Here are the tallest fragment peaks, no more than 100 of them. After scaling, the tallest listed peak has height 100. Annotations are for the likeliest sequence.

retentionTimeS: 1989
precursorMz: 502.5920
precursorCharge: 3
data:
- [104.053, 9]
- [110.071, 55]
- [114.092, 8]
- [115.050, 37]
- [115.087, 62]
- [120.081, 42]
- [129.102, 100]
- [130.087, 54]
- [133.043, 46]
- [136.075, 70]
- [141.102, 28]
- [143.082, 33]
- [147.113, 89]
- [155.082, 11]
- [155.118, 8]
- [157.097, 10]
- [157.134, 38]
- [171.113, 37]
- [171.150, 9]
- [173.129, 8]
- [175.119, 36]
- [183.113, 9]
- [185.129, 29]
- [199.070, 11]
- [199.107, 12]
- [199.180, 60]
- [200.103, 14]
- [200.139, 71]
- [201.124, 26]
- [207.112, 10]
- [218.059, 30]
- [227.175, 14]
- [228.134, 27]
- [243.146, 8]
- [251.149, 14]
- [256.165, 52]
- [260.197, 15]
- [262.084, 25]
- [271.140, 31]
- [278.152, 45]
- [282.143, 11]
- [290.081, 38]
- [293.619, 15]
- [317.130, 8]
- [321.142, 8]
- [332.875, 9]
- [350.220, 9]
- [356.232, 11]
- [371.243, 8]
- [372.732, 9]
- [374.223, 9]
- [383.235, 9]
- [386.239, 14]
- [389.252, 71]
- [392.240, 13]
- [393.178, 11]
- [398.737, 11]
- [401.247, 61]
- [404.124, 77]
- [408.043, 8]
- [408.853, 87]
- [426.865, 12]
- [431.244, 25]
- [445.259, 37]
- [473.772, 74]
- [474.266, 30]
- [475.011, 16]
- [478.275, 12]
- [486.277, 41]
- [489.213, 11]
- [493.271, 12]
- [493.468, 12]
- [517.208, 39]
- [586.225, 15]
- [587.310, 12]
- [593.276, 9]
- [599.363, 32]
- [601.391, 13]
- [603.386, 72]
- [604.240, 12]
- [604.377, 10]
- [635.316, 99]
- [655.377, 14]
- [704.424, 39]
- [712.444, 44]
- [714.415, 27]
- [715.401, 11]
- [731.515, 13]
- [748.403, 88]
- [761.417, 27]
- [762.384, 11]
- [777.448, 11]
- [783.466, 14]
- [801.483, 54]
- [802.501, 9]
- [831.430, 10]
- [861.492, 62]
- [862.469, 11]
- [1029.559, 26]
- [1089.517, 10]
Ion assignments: y1-H2O+ = 129.102, y1-NH3+ = 130.087, a1+ = 133.043, y1+ = 147.113, a2+ = 262.084, b2+ = 290.081, y2-H2O+ = 371.243, y2+ = 389.252, y6-H2O++ = 392.240, y6++ = 401.247, b3+ = 404.124, y8-H2O++ = 486.277, a4+ = 489.213, b4+ = 517.208, b5-H2O+ = 586.225, y4+ = 603.386, b5+ = 604.240, int PTTLK(+114.04) = 655.377, y5+ = 704.424, y6-H2O+ = 783.466, y6+ = 801.483
ID: C(+57.02)ENLSTPTTLK(+114.04)K
How sure: 99%
Mods: carbamidomethylation on C1 and a diglycine remnant of ubiquitin on K11; Elemental formula: C62H108N18O23S; Theoretical neutral mass: 1504.7555 Da; Mass error: -0.9 ppm; Cleavages seen: 9 of 11; Precursor neutral mass: 1504.754 Da; Order not shown by the fragments: C1-E2, T9-L10

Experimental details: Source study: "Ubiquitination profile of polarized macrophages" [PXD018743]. The sample was sourced from Mus musculus. Sample conditions: material: macrophages; treatment: vehicle (PBS); extract: K-ε-GG ubiquitin remnant peptide enrichment. The proteins had been digested by trypsin. Spectra from Q Exactive, fragmentation method HCD.